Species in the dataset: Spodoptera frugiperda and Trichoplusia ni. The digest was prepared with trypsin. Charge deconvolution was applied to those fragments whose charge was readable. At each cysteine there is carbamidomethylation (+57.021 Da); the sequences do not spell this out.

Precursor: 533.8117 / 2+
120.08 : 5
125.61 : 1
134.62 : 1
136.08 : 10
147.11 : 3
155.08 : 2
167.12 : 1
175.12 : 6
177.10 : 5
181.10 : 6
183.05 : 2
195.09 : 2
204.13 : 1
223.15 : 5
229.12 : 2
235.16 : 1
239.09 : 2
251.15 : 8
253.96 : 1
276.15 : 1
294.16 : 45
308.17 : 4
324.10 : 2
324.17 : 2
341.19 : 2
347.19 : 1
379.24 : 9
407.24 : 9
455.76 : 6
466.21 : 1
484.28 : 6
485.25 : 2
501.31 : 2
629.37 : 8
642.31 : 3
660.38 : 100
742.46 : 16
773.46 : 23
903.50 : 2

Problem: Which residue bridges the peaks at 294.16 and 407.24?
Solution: It works out to 113.08, which fits leucine or isoleucine (L/I) (residue mass 113.08).

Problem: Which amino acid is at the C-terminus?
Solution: Arginine, i.e. R.

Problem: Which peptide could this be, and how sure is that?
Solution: {"VGHLPFLQR": "very high"}

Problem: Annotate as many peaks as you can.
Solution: 120.08 = F immonium | 175.12 = y1 | 195.09 = int GH | 223.15 = int HL-CO | 251.15 = int HL | 276.15 = b3-H2O | 294.16 = b3 | 308.17 = int GHL | 379.24 = a4 | 407.24 = b4 | 455.76 = y7^2+ | 484.28 = y8^2+ | 660.38 = y5 | 773.46 = y6

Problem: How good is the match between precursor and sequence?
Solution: The theoretical value, m/z 533.8115, yields a relative error of +0.5 ppm.

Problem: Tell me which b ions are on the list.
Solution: b3 and b4.